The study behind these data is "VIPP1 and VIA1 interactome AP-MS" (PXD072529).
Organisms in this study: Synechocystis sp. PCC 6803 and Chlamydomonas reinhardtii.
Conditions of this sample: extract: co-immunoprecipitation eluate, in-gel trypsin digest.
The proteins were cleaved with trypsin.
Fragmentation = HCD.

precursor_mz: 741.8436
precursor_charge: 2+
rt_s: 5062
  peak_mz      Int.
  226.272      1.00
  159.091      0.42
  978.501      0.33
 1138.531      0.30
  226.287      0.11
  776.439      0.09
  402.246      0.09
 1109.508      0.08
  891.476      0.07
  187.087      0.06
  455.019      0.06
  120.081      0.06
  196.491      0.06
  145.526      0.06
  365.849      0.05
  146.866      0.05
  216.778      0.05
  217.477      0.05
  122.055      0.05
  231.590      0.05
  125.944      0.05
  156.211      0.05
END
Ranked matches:
* TGWC(cam)SDNFINIR | 90%
Modifications: carbamidomethylation on C4 | Calculated mass: 1481.6721 Da | Bond coverage: 5 of 11 | Source protein: RNA helicase (CHLRE_07g329150v5, A0A2K3DJQ8) | Protein positions: 629-640 | Taxon: Chlamydomonas reinhardtii | Neutral mass: 1481.673 Da
Interpreted peaks: 120.081: immonium F, 159.091: immonium W, 402.246: y3, 776.439: y6, 891.476: y7, 978.501: y8, 1138.531: y9